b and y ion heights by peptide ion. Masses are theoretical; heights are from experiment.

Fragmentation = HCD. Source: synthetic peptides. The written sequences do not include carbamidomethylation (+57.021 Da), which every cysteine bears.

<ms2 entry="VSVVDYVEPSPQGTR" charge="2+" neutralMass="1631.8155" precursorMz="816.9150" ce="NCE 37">
<Mz>175.119 187.108 276.167 286.176 333.188 385.245 500.271 558.299 645.331 663.335 742.384 871.427 970.495 1133.559 1248.585 1347.654 1446.722</Mz>
<h>10.15 19.25 1.07 9.06 2.91 2.38 3.31 9.16 5.43 1.62 100.00 33.84 26.88 25.10 30.42 10.04 0.70</h>
<annotation>"y1" "b2" "y2" "b3" "y3" "b4" "b5" "y5" "y6" "b6" "y7" "y8" "y9" "y10" "y11" "y12" "y13"</annotation>
</ms2>

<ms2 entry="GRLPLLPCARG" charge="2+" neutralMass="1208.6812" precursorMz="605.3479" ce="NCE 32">
<Mz>214.130 232.140 303.178 327.214 442.245 498.787 537.351 560.261 567.832 576.837 650.435 673.345 786.429 883.482 907.518 978.555 996.566</Mz>
<h>36.82 2.75 3.55 17.58 27.42 6.14 7.82 51.56 18.57 28.49 52.10 18.58 8.84 100.00 7.38 7.12 51.37</h>
<annotation>"b2" "y2" "y3" "b3" "y8++" "y9++" "b5" "y5" "b10++" "y10++" "b6" "y6" "y7" "y8" "b8" "b9" "y9"</annotation>
</ms2>

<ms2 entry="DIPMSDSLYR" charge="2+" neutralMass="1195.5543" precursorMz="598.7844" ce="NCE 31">
<Mz>175.119 229.118 326.171 338.182 436.203 451.266 484.729 538.298 653.325 740.357 871.398 968.451</Mz>
<h>5.03 3.07 1.44 2.13 0.79 1.90 100.00 16.83 9.43 83.01 46.41 58.15</h>
<annotation>"y1" "b2" "b3" "y2" "y7++" "y3" "y8++" "y4" "y5" "y6" "y7" "y8"</annotation>
</ms2>

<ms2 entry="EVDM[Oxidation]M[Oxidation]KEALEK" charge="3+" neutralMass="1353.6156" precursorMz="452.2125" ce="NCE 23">
<Mz>147.113 195.123 229.118 230.642 276.155 359.211 389.239 432.728 460.277 506.246 563.760 589.319 613.294 717.414</Mz>
<h>4.68 0.55 1.65 1.31 4.13 6.93 8.56 15.37 17.96 22.57 100.00 7.28 2.80 0.45</h>
<annotation>"y1" "y3++" "b2" "y4++" "y2" "y6++" "y3" "y7++" "y4" "y8++" "y9++" "y5" "y10++" "y6"</annotation>
</ms2>

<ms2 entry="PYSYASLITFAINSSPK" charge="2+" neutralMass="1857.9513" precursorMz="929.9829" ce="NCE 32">
<Mz>147.113 244.166 261.123 331.198 348.155 532.273 582.256 645.357 669.288 716.394 782.372 863.462 964.510 1077.594 1190.678 1277.710 1348.747 1511.810 1598.842</Mz>
<h>17.60 44.17 77.59 23.69 81.15 38.70 23.29 25.37 16.88 34.62 14.66 34.64 100.00 89.01 33.13 62.60 42.31 21.61 32.71</h>
<annotation>"y1" "y2" "b2" "y3" "b3" "y5" "b5" "y6" "b6" "y7" "b7" "y8" "y9" "y10" "y11" "y12" "y13" "y14" "y15"</annotation>
</ms2>